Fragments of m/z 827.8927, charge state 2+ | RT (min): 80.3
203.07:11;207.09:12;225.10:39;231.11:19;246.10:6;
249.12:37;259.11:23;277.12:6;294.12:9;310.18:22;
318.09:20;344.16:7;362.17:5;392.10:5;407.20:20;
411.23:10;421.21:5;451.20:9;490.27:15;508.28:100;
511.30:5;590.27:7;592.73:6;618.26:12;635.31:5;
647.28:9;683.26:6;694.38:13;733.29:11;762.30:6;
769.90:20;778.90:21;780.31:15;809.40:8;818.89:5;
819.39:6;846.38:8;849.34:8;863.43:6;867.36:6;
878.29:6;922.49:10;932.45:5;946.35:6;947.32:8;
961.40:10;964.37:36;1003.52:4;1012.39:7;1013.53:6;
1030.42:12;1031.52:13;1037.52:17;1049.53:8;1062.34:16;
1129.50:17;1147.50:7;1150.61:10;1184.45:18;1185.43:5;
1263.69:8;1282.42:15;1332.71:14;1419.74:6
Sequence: HSS[Phospho]LIDIDSVPTYK
Posterior probability: 98%
Next best: none in contention
Mods: phosphorylation on S3 | Chemical formula: C70H112N17O27P | Matched intensity: 58% | Bonds covered: 10 of 13 | Source protein: RAS guanyl-releasing protein 2 (RASGRP2, Q7LDG7) | Protein's organism: Homo sapiens | Neutral mass: 1653.771 Da
Assigned peaks: 203.07: internal DS, 207.09: b2-H2O+, 225.10: b2+, 294.12: b3-H3PO4+, 310.18: y2+, 344.16: internal PTY-H2O, 362.17: internal PTY, 392.10: b3+, 407.20: b4-H3PO4+, 411.23: y3+, 490.27: y4-H2O+, 508.28: y4+, 590.27: a5+, 618.26: b5+, 635.31: b6-H3PO4+, 694.38: y6+, 733.29: b6+, 778.90: precursor-H3PO4++, 809.40: y7+, 818.89: precursor-H2O++, 819.39: precursor-NH3++, 846.38: b7+, 863.43: b8-H3PO4+, 922.49: y8+, 961.40: b8+, 1030.42: b9-H2O+, 1037.52: y9+, 1049.53: b10-H3PO4+, 1129.50: b10-H2O+, 1147.50: b10+, 1150.61: y10+, 1263.69: y11+, 1332.71: y12-H3PO4+, 1419.74: y13-H3PO4+

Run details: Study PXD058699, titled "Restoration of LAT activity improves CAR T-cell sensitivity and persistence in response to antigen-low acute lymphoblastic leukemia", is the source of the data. Source species: Homo sapiens. Experimental condition: strain: Jurkat (CD22BBz CAR clone) co-incubated with NALM6; material: cells; time: 15 min co-incubation; extract: phosphopeptides (TiO2 and Fe-NTA enrichment); fraction: high pH fraction 11. The peptides result from digestion with trypsin. The peptide ions were fragmented by HCD; the mass spectrometer was Q Exactive HF-X.